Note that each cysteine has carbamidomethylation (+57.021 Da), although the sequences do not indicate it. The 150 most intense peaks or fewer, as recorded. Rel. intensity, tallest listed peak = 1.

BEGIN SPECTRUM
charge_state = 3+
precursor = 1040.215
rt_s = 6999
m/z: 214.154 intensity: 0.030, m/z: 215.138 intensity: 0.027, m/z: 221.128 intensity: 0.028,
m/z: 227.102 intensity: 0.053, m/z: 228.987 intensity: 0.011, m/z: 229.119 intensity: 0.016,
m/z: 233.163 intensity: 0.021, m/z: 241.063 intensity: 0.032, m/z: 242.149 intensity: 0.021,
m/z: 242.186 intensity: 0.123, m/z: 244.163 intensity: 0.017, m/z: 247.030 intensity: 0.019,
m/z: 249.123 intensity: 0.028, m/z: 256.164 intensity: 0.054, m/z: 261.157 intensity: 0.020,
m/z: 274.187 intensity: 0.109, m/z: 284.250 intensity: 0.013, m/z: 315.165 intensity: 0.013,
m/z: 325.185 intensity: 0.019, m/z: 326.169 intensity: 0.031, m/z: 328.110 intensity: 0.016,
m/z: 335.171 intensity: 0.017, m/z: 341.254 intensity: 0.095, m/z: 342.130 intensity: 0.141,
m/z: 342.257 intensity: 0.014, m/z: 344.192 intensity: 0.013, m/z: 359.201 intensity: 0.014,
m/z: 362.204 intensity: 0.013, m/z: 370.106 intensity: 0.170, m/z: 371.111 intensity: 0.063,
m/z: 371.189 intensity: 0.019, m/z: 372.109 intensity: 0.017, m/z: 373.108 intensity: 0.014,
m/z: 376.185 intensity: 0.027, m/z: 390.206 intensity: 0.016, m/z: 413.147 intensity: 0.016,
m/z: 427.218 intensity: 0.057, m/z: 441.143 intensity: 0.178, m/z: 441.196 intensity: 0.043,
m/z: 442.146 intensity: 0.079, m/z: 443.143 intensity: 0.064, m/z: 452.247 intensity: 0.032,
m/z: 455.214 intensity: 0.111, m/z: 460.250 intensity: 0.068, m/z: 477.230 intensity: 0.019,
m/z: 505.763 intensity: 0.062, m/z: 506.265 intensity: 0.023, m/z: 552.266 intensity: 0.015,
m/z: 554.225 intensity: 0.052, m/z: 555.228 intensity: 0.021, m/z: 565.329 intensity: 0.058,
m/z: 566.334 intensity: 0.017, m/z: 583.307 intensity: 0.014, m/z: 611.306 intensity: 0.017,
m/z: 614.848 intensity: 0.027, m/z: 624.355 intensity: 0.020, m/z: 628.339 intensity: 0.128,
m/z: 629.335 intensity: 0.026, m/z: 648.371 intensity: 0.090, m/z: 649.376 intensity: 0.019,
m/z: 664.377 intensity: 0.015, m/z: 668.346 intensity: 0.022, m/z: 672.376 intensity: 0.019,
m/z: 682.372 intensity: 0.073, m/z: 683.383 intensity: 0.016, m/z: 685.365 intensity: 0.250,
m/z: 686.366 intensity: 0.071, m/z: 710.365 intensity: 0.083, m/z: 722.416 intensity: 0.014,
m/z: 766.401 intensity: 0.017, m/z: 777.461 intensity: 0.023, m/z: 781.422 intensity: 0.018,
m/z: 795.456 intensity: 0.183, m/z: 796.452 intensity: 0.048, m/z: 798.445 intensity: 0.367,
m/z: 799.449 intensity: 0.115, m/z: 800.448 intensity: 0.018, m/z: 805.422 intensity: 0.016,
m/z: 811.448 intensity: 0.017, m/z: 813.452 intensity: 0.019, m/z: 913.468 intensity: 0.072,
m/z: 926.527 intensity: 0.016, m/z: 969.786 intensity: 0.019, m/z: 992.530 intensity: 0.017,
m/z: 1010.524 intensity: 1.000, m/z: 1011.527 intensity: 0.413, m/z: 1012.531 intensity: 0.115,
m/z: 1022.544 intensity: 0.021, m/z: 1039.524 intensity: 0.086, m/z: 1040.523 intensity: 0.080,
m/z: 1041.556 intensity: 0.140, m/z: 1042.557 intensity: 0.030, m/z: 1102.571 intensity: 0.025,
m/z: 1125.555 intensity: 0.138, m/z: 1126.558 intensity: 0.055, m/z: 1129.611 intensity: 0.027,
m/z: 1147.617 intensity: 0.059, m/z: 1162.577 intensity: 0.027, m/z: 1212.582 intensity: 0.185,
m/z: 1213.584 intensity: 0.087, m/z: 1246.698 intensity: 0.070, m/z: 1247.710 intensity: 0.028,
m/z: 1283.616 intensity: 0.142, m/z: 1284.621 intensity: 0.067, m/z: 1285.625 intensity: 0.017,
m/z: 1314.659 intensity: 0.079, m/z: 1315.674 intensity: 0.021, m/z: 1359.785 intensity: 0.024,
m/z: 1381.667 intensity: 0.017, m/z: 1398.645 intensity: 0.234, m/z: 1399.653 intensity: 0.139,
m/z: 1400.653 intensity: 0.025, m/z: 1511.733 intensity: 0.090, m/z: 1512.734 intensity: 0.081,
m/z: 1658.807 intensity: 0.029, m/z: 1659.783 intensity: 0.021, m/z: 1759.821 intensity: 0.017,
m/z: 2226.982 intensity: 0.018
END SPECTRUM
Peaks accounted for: {"274.187": "y2 +VR", "460.250": "y4 +GE", "628.339": "y6 +PA", "685.365": "y7 +G", "798.445": "y8 +L", "913.468": "y9 +D", "1010.524": "y10 +P", "505.763": "y10 2+", "1125.555": "y11 +D", "1212.582": "y12 +S", "1283.616": "y13 +A", "1398.645": "y14 +D", "1511.733": "y15 +L", "1658.807": "y16 +F", "1759.821": "y17 +T", "1162.577": "y23 2+", "242.186": "b2 +LK", "341.254": "b3 +V", "682.372": "b6 +PED", "795.456": "b7 +L", "1147.617": "b11", "1246.698": "b12 +V", "1359.785": "b13 +L", "611.306": "y6-NH3", "781.422": "y8-NH3", "1129.611": "b11-H2O", "614.848": "b12-H2O 2+", "722.416": "b14-NH3 2+", "215.138": "LT internal", "221.128": "TF-CO internal", "227.102": "PE internal", "229.119": "DL internal", "233.163": "FL-CO internal", "249.123": "TF internal", "261.157": "FL internal", "326.169": "VPE internal", "342.130": "PED internal", "362.204": "LTF internal", "376.185": "FLD internal", "441.196": "VPED internal", "452.247": "PPGTV internal", "455.214": "PEDL internal", "477.230": "TFLD internal", "552.266": "PEDLP internal", "565.329": "PPGTVL internal", "342.257": "b3 M+1", "506.265": "y10 2+ M+1", "566.334": "PPGTVL internal M+1", "686.366": "y7 M+1", "799.449": "y8 M+1", "800.448": "y8 M+2", "1011.527": "y10 M+1", "1012.531": "y10 M+2", "1126.558": "y11 M+1", "1213.584": "y12 M+1", "1247.710": "b12 M+1", "1284.621": "y13 M+1", "1285.625": "y13 M+2", "1399.653": "y14 M+1", "1400.653": "y14 M+2", "1512.734": "y15 M+1"}
Peptide candidates:
1. LKVPEDLPPGTVLTFLDASDPDLGPAGEVR | almost certain
Modified residues: none
Molecular formula: C140H224N34O46
Protein match: Protocadherin Fat 2 (FAT2, Q9NYQ8)
Position in protein: 932-961

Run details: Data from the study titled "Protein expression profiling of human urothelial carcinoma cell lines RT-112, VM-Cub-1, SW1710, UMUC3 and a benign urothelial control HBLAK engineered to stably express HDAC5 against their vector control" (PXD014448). This sample is of Homo sapiens origin. The sample: strain: VM-CUB-1; material: cultured cells; genotype: empty vector control; health: urothelial carcinoma; medium: DMEM GlutaMAX with 10% fetal calf serum. Proteolysis: trypsin. MS/MS on Q Exactive, fragmentation by HCD.